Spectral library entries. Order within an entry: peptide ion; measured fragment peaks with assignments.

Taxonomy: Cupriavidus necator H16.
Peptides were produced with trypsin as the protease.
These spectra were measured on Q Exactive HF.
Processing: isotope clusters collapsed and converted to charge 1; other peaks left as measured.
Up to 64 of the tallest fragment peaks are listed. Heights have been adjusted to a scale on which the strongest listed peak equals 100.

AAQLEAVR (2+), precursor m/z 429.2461
(101.071; 100) = imm(Q)
(102.055; 23) = imm(E)
(110.071; 9)
(111.420; 6)
(114.480; 6)
(115.087; 76) = a2
(120.081; 17)
(129.066; 9)
(129.102; 20)
(136.076; 7)
(139.087; 9)
(143.081; 43) = b2
(147.113; 9)
(150.132; 8)
(158.092; 18) = y1-NH3
(167.056; 10)
(173.092; 25) = internal EA-CO
(175.119; 57) = y1
(183.076; 9) = internal EA-H2O
(183.378; 7)
(196.144; 8)
(197.129; 22)
(200.103; 12) = internal AQ
(201.088; 37) = internal EA
(211.760; 28)
(271.140; 18) = b3
(274.187; 34) = y2
(317.120; 7)
(345.224; 27) = y3
(359.029; 20)
(474.269; 38) = y4
(557.301; 17)
(587.351; 61) = y5
(680.333; 7)
(698.383; 16) = y6-NH3
(715.411; 18) = y6
Est. probability: 99%

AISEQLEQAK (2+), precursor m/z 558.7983
(101.072; 11) = imm(Q)
(102.055; 4) = imm(E)
(110.072; 21)
(112.087; 2)
(114.091; 1)
(119.050; 2)
(120.081; 5)
(126.055; 2)
(129.066; 2)
(129.102; 7) = y1-H2O
(130.087; 4) = y1-NH3
(136.076; 16)
(147.113; 7) = y1
(157.134; 100) = a2
(158.093; 2)
(166.060; 1)
(171.076; 3)
(175.119; 6)
(183.113; 2)
(185.129; 22) = b2
(189.087; 11) = internal SE-CO
(197.130; 2)
(199.072; 2) = internal SE-H2O
(200.103; 2) = internal QA
(201.124; 2) = y2-NH3
(207.112; 2)
(217.082; 9) = internal SE
(218.150; 6) = y2
(225.123; 2) = internal LE-H2O
(240.099; 3) = internal EQ-H2O
(242.152; 2) = internal QL
(243.134; 3) = internal LE
(254.151; 2) = b3-H2O
(258.109; 3) = internal EQ
(272.163; 2) = b3
(273.135; 2)
(299.139; 3)
(301.129; 3)
(305.220; 3)
(311.136; 1)
(327.131; 2) = internal SEQ-H2O
(328.199; 5) = y3-H2O
(329.182; 5) = y3-NH3
(345.142; 9) = internal SEQ
(346.211; 7) = y3
(353.185; 2) = internal EQL-H2O
(371.196; 3) = internal EQL
(395.700; 1)
(440.219; 2)
(457.243; 2) = y4-H2O
(458.228; 3) = y4-NH3
(464.193; 2)
(475.255; 8) = y4
(482.226; 1)
(490.262; 3)
(588.341; 7) = y5
(616.335; 1)
(653.322; 5)
(699.369; 3) = y6-NH3
(716.391; 4) = y6
(790.383; 3)
(845.451; 2) = y7
(846.428; 1)
(932.472; 22) = y8
Est. probability: 99%

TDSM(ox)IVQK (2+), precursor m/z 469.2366
(101.072; 32) = imm(Q)
(102.056; 21)
(110.072; 26)
(129.066; 74)
(129.103; 96) = y1-H2O
(130.063; 15)
(130.086; 87) = y1-NH3
(145.097; 23)
(147.113; 79) = y1
(171.077; 100)
(189.087; 70) = a2
(211.492; 26)
(211.515; 26)
(217.082; 54) = b2
(235.076; 19) = internal SM(ox)
(240.135; 16)
(257.161; 22) = y2-H2O
(258.145; 46) = y2-NH3
(275.174; 21) = y2
(286.103; 18) = b3-H2O
(305.261; 25)
(314.608; 14)
(374.238; 22) = y3
(487.325; 18) = y4
(657.393; 18) = y6-CH4SO
Est. probability: 99%

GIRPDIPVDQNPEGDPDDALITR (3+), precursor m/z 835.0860
(101.071; 43) = imm(Q)
(115.087; 6)
(120.081; 11)
(124.006; 5)
(129.103; 15)
(133.060; 11)
(136.076; 32)
(143.196; 6)
(147.113; 7)
(158.091; 6) = y1-NH3
(167.081; 7)
(169.134; 18)
(175.119; 19) = y1
(185.092; 10) = internal PD-CO
(189.087; 8)
(199.071; 7)
(199.108; 23) = internal PE-CO
(212.103; 14) = internal NP
(213.088; 11) = internal PD
(227.103; 26) = internal PE
(227.138; 18)
(244.093; 18) = internal DQ
(244.166; 24)
(276.166; 14) = y2
(294.226; 6)
(310.188; 7) = b3-NH3
(312.154; 21) = internal PVD
(327.213; 9) = b3
(328.114; 8) = internal DPD
(345.140; 10)
(381.141; 9)
(389.253; 7) = y3
(399.153; 37) = internal PEGD
(440.218; 7)
(539.294; 47) = b5
(554.257; 7) = internal PVDQN
(573.371; 24) = y5
(652.378; 66) = b6
(688.400; 15) = y6
(820.514; 7)
(848.494; 19) = b8
(900.481; 100) = y8
(963.531; 30) = b9
(1072.516; 30) = y10
(1091.574; 9) = b10
(1177.618; 7)
(1183.571; 9) = y11-H2O
(1201.559; 12) = y11
(1205.618; 43) = b11
(1298.615; 62) = y12
Est. probability: 99%